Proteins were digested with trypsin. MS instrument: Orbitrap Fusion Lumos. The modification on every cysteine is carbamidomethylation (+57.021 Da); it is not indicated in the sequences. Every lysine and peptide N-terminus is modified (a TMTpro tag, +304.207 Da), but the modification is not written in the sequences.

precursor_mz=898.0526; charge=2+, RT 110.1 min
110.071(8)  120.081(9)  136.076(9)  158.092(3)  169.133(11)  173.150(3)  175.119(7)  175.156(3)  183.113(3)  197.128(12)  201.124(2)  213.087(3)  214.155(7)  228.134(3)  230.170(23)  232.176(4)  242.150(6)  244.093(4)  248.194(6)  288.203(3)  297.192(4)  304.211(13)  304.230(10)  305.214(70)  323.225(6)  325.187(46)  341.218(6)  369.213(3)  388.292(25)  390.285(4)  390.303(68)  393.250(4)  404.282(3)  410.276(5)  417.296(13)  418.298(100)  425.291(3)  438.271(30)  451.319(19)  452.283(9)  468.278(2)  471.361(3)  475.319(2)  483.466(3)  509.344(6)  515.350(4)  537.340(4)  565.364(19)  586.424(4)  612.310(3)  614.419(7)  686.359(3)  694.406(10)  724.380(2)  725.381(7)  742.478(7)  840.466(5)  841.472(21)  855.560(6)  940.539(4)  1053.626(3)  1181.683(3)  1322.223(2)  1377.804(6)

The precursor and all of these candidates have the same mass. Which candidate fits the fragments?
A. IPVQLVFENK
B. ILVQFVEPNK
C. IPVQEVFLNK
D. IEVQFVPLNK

A.

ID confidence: firm
Fragment annotation:
ion	m/z
b_1	418.298
intact tag	305.214
a_1	390.303
PVQ internal	325.187
PVQL internal	438.271
y_4	841.472
y_2	565.364
y_1	451.319
PV internal	197.128
PV-CO internal	169.133
y_3	694.406
imm(F)	120.081
QL-CO internal	214.155
b_3	614.419
b_4	742.478
QL internal	242.150
VQL internal	341.218
y_9	1377.804
b_5	855.560
PVQLV internal	537.340
a_3	586.424
y_5	940.539
b_2	515.350
EN internal	244.093
y_6	1053.626
VQ internal	228.134
y_7	1181.683